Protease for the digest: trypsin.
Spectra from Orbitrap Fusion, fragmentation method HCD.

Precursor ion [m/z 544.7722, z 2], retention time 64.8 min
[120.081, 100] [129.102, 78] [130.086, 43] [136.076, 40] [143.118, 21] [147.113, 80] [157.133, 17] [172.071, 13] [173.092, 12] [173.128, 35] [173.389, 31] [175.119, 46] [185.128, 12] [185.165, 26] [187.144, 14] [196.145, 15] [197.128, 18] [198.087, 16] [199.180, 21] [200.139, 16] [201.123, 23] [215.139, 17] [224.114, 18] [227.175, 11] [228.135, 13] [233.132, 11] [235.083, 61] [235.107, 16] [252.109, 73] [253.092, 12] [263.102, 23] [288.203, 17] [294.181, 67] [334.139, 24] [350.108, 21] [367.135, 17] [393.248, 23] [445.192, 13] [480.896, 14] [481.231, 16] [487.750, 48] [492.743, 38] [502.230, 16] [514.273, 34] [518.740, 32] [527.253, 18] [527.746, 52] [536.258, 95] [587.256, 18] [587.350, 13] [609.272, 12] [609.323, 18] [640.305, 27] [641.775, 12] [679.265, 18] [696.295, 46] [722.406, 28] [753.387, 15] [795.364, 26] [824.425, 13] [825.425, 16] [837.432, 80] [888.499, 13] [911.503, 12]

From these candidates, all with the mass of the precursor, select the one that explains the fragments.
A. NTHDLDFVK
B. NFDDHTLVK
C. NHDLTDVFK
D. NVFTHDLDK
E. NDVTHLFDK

The answer is C, NHDLTDVFK.

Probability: 99%
Interpreted peaks: 147.113 -> y1 | 294.181 -> y2 | 393.248 -> y3 | 609.323 -> y5 | 722.406 -> y6 | 837.432 -> y7 | 487.750 -> y8++ | 252.109 -> b2 | 367.135 -> b3 | 696.295 -> b6 | 795.364 -> b7 | 129.102 -> y1-H2O | 130.086 -> y1-NH3 | 235.083 -> b2-NH3 | 350.108 -> b3-NH3 | 679.265 -> b6-NH3 | 224.114 -> a2 | 536.258 -> precursor-NH3++ | 187.144 -> int. LT-CO | 197.128 -> int. LT-H2O | 215.139 -> int. LT | 253.092 -> int. HD | 445.192 -> int. DLTD | 120.081 -> F immonium